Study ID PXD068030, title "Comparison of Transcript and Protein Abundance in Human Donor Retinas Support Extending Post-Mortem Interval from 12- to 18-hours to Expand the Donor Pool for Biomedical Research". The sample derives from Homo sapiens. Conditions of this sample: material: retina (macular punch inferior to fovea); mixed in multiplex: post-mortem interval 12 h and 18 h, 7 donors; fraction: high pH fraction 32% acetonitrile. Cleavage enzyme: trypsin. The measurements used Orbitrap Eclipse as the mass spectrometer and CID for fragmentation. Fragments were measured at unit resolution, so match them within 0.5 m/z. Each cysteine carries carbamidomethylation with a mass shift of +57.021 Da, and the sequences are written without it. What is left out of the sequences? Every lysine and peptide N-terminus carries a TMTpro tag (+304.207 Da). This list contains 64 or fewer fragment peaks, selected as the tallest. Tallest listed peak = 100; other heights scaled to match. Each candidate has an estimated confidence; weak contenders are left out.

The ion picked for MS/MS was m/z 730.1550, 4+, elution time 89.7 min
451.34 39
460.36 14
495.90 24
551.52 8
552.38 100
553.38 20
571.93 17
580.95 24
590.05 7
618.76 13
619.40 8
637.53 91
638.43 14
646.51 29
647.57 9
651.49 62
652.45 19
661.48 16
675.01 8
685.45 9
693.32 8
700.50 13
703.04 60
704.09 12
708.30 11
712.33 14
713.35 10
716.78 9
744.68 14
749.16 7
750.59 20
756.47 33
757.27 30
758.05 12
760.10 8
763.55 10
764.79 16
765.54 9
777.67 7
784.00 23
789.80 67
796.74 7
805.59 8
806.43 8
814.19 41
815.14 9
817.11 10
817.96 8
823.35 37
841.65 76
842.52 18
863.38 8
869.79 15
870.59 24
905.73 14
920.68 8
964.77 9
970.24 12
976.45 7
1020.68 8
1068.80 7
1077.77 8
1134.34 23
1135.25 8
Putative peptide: NQMQIASTLLNYGAETNIVTK 0.99
Mods: only the fixed ones
Molecular formula: C115[13C]14H215N29[15N]4O40S
Mass error: +1.1 ppm
Intensity explained: 39%
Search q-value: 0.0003
Neutral mass: 2916.591 Da
Residues whose order the peaks leave open: N1-A6, S7-L9, G13-A14, N17-I18
What each peak is: 451.34: y1, 552.38: y2, 651.49: y3, 700.50: y10++, 814.19: y12++, 964.77: y15++, 703.04: b10++, 760.10: b11++, 841.65: b12++, 905.73: b14++, 970.24: b15++, 1020.68: b16++, 1134.34: b18++, 1068.80: b17-H2O++, 553.38: y2 isotope, 652.45: y3 isotope